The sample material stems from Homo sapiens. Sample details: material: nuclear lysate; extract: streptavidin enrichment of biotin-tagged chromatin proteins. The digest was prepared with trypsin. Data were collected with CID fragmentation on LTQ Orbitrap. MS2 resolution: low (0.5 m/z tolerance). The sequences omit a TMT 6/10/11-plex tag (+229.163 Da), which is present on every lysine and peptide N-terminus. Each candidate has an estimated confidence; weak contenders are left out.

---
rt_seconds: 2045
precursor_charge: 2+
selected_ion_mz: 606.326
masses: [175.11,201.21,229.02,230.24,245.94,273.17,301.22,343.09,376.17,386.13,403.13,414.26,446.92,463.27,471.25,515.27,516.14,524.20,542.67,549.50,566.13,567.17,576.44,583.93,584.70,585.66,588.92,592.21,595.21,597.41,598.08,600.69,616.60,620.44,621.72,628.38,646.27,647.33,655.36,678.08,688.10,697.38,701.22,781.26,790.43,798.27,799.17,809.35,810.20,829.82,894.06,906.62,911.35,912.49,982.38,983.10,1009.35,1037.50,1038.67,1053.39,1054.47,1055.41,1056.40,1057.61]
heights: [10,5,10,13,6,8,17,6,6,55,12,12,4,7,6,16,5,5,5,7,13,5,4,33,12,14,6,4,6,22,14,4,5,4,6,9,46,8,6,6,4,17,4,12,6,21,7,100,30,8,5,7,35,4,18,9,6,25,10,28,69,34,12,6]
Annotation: y1 (175.11); y3 (403.13); y4 (566.13); y5 (697.38); y6 (798.27); y7 (911.35); b1 (301.22); b2 (414.26); b3 (515.27); b4 (646.27); b5 (809.35); b7 (1037.50); y6-NH3 (781.26); b4-H2O (628.38); a1 (273.17); a2 (386.13); p-H2O 2+ (597.41); b3 isotope (516.14); y4 isotope (567.17); b4 isotope (647.33); y6 isotope (799.17); b5 isotope (810.20); y7 isotope (912.49); b7 isotope (1038.67)
Putative IDs:
  ALTMYPMR	0.99
PTMs: only the fixed ones
Intensity explained: 55%
Species: Homo sapiens
Termini: one end was not made by the enzyme
Order not shown by the fragments: P6-M7